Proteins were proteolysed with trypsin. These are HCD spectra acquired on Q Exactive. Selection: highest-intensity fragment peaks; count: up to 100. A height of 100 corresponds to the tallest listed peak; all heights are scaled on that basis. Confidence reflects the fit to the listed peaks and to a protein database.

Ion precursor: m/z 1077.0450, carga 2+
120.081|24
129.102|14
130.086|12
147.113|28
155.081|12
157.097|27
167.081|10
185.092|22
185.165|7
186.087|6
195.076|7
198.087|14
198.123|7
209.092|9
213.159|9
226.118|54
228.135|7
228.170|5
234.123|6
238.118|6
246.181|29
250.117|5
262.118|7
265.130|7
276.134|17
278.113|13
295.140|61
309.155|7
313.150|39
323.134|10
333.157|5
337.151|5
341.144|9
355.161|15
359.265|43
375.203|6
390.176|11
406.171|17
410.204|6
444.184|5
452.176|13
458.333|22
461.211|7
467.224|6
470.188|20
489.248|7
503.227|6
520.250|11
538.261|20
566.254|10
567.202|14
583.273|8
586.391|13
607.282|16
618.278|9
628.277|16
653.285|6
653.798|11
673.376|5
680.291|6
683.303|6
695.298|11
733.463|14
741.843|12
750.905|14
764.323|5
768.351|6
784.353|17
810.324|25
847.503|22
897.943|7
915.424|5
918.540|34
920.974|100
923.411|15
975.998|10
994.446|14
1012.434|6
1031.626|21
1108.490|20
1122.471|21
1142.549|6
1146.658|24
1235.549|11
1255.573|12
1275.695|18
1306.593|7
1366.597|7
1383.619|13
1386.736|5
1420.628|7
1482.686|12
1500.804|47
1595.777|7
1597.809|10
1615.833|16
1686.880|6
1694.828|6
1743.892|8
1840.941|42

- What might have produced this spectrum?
  1) SPQPGAS[Formyl]PQEDIANFQVLVK	90%

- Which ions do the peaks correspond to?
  [(120.081, "imm. F"), (129.102, "y1-18"), (130.086, "y1-17"), (147.113, "y1"), (155.081, "internal PG"), (157.097, "a2"), (167.081, "b2-18"), (185.092, "b2"), (185.165, "internal VL-28"), (186.087, "internal AN"), (198.123, "internal PQ-28"), (213.159, "internal VL"), (226.118, "internal PQ"), (228.135, "internal QV"), (228.170, "y2-18"), (234.123, "internal NF-28"), (246.181, "y2"), (262.118, "internal NF"), (276.134, "internal FQ"), (295.140, "b3-18"), (313.150, "b3"), (323.134, "internal S[Formyl]PQ-18"), (333.157, "internal ANF"), (337.151, "internal PQE-18"), (341.144, "internal S[Formyl]PQ"), (355.161, "internal PQE"), (359.265, "y3"), (375.203, "internal FQV"), (390.176, "internal NFQ"), (410.204, "b4"), (458.333, "y4"), (461.211, "internal ANFQ"), (467.224, "b5"), (470.188, "internal S[Formyl]PQE"), (489.248, "internal NFQV"), (520.250, "b6-18"), (538.261, "b6"), (566.254, "internal PQPGAS[Formyl]"), (583.273, "internal PQEDI"), (586.391, "y5"), (653.285, "b7"), (733.463, "y6"), (750.905, "y13^2+"), (847.503, "y7"), (918.540, "y8"), (920.974, "y17^2+"), (975.998, "y18-18^2+"), (1031.626, "y9"), (1122.471, "b11"), (1146.658, "y10"), (1235.549, "b12"), (1275.695, "y11"), (1306.593, "b13"), (1386.736, "y12-17"), (1420.628, "b14"), (1500.804, "y13"), (1597.809, "y14-18"), (1615.833, "y14"), (1686.880, "y15"), (1743.892, "y16"), (1840.941, "y17")]

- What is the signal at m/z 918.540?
  m/z 918.540 represents y8, namely the last 8 residues (ANFQVLVK), charge 1+.

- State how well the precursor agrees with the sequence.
  Using the theoretical m/z of 1077.0473, one obtains an error of -2.1 ppm.

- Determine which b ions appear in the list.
  b2, b3, b4, b5, b6, b7, b11, b12, b13 and b14.